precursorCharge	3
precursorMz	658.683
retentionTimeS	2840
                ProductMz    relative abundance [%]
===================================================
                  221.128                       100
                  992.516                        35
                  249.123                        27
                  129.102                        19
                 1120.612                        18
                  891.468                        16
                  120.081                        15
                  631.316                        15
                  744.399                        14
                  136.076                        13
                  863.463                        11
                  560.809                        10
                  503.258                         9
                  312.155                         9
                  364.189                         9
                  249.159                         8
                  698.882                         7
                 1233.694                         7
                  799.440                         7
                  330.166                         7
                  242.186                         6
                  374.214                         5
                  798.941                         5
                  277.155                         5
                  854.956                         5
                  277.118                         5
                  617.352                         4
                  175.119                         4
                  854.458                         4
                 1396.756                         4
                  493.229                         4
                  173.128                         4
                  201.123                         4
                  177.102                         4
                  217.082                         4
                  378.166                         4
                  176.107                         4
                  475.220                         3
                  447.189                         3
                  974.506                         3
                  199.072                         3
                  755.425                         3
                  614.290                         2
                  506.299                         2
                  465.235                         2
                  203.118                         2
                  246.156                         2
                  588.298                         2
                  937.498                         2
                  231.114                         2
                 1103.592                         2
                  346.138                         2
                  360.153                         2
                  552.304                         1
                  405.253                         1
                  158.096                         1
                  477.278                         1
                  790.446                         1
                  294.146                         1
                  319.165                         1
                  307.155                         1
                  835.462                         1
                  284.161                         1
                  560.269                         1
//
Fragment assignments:
  221.128 a2
  992.516 y8
  249.123 b2
  1120.612 y9
  891.468 y7
  120.081 F immonium
  631.316 y5
  744.399 y6
  136.076 Y immonium
  863.463 y14^2
  560.809 y9^2
  503.258 y4
  312.155 int. ESI-H2O
  364.189 y6-NH3^2
  249.159 int. IY-CO
  698.882 y11^2
  1233.694 y10
  799.440 y13^2 13C
  330.166 int. ESI
  242.186 int. LK
  374.214 y3
  798.941 y13^2
  277.155 int. IY
  854.956 y14-NH3^2
  277.118 int. FE
  617.352 y10^2
  175.119 y1
  854.458 y14-H2O^2
  1396.756 y11
  493.229 int. ESIY
  173.128 int. SI-CO
  201.123 int. SI
  217.082 int. ES
  378.166 b3
  447.189 b4-H2O
  974.506 y8-H2O
  199.072 int. ES-H2O
  755.425 y12^2
  614.290 y5-NH3
  506.299 int. YLKT
  246.156 y2
  231.114 b2-H2O
  1103.592 y9-NH3
  360.153 b3-H2O
  307.155 y5-H2O^2
  560.269 b5-H2O
Possible identities:
1. TFESIYLKTFLQEQAR (0.99)
Mods: none
Matched intensity: 89%
Measured neutral mass: 1973.027 Da

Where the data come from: Sample conditions: run type: standard. MS/MS fragmentation: HCD. Source: synthetic peptides.